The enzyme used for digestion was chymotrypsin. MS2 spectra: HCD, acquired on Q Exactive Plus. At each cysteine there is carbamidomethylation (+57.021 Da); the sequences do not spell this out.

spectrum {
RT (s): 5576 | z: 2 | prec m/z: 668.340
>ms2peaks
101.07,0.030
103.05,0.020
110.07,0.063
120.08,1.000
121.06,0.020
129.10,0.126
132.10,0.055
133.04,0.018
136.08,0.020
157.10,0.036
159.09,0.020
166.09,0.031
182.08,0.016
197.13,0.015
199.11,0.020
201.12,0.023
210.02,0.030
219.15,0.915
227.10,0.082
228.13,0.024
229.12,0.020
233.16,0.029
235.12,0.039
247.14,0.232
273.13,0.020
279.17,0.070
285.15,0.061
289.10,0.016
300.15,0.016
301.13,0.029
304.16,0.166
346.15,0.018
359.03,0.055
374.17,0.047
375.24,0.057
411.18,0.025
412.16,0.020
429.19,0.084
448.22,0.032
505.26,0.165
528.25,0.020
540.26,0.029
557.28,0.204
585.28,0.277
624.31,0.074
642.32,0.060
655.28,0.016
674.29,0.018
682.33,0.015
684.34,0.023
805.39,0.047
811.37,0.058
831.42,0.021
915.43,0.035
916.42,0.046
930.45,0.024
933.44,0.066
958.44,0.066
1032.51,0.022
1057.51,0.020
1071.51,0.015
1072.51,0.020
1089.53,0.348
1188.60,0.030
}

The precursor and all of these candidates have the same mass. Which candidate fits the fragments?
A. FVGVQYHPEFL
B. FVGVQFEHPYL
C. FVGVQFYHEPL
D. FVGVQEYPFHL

Candidate A, FVGVQYHPEFL. Compare the matched b and y ions: 13 for A, 8 for B, 8 for C and 8 for D.

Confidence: 0.99
Ions assigned: imm. Q at 101.07 | imm. H at 110.07 | imm. F at 120.08 | int. VG-CO at 129.10 | y1 at 132.10 | imm. Y at 136.08 | int. VG at 157.10 | int. PE-CO at 199.11 | a2 at 219.15 | int. PE at 227.10 | int. VQ at 228.13 | int. HP at 235.12 | b2 at 247.14 | int. YH-CO at 273.13 | y2 at 279.17 | int. GVQ at 285.15 | int. YH at 301.13 | b3 at 304.16 | int. PEF at 374.17 | int. QYH at 429.19 | int. GVQY at 448.22 | y4 at 505.26 | int. VQYH at 528.25 | y5-H2O at 624.31 | y5 at 642.32 | y6 at 805.39 | b7 at 831.42 | y7-H2O at 915.43 | y7-NH3 at 916.42 | y7 at 933.44 | y8 at 1032.51 | b9 at 1057.51 | y9-NH3 at 1072.51 | y9 at 1089.53 | y10 at 1188.60